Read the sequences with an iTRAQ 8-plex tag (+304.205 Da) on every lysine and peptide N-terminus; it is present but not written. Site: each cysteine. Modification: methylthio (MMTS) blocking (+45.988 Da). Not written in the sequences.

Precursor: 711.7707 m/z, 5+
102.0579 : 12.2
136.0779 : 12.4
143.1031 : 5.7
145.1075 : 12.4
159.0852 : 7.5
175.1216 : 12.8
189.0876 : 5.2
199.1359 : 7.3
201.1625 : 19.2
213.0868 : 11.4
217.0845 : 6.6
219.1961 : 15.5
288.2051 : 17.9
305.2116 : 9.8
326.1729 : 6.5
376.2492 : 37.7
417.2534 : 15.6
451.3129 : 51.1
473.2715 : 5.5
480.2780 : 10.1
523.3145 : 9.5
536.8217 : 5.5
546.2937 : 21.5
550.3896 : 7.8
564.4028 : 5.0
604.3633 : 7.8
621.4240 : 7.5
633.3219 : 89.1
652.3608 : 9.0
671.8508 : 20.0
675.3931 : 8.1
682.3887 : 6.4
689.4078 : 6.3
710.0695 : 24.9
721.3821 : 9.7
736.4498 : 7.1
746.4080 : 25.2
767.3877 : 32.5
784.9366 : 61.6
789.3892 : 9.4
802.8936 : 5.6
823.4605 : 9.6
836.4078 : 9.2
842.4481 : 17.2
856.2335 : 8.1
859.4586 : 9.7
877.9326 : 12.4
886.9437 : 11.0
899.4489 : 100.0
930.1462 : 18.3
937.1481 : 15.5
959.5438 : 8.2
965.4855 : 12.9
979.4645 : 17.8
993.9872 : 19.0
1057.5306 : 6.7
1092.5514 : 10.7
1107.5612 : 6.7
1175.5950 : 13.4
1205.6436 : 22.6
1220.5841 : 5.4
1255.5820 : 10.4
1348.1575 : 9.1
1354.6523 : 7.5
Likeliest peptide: AFEDPDIIHVDDTVDPVRDLEIISEELR, very high, 99%
Modifications: only the fixed ones
Monoisotopic mass: 3553.8095 Da
Precursor mass error: +2.1 ppm
Share of listed intensity explained: 66%
Observed mass: 3553.817 Da
Annotated peaks: 175.1216: y1 | 213.0868: int. DP | 288.2051: y2 | 305.2116: tag ion | 326.1729: int. PDI | 376.2492: b1 | 417.2534: y3 | 523.3145: b2 | 546.2937: y4 | 633.3219: y5 | 652.3608: b3 | 671.8508: b9^2+ | 721.3821: b10^2+ | 746.4080: y6 | 767.3877: b4 | 784.9366: y13^2+ | 836.4078: b12^2+ | 842.4481: y14^2+ | 859.4586: y22^3+ | 877.9326: b13-H2O^2+ | 886.9437: b13^2+ | 899.4489: b21^3+ | 930.1462: y24^3+ | 937.1481: b22^3+ | 979.4645: b6 | 993.9872: b15^2+ | 1057.5306: y18^2+ | 1092.5514: b7 | 1175.5950: y20^2+ | 1205.6436: b8

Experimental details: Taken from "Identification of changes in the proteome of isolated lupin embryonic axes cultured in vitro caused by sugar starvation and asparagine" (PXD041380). The study's record names Lupinus albus and Lupinus mutabilis. Sample conditions: material: embryonic axes; time: 96 h in vitro culture; medium: Heller medium. Digested with trypsin. The mass spectrometer was Q Exactive.